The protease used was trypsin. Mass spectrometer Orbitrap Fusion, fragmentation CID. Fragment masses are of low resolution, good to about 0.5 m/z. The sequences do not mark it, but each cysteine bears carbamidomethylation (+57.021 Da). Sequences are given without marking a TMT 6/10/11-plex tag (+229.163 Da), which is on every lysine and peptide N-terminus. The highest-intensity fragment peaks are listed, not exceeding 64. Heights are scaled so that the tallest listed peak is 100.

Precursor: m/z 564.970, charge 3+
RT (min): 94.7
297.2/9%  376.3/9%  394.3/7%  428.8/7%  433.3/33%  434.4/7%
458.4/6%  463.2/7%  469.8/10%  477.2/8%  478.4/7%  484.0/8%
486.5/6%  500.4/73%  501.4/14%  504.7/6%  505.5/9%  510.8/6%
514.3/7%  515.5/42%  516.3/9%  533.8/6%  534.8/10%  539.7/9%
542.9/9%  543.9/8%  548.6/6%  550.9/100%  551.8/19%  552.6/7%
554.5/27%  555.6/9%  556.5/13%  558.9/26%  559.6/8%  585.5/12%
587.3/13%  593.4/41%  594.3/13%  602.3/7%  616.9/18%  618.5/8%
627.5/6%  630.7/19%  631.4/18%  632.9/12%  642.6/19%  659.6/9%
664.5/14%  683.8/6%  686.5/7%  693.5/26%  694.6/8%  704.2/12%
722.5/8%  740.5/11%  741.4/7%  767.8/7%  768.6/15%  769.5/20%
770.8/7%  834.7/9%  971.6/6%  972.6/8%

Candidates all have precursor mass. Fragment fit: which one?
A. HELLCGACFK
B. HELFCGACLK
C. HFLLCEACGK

The answer is C. How many b and y ions does each candidate match? 10 for A, 5 for B and 14 for C.

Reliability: almost certain
Labelled peaks:
376.3 y1
433.3 y2
593.4 y3
297.2 y3^2
664.5 y4
477.2 y6^2
533.8 y7^2
514.3 b2
627.5 b3
740.5 b4
515.5 b6^2
550.9 b7^2
630.7 b8^2
659.6 b9^2
722.5 b4-H2O
486.5 a2
434.4 y2 13C
594.3 y3 13C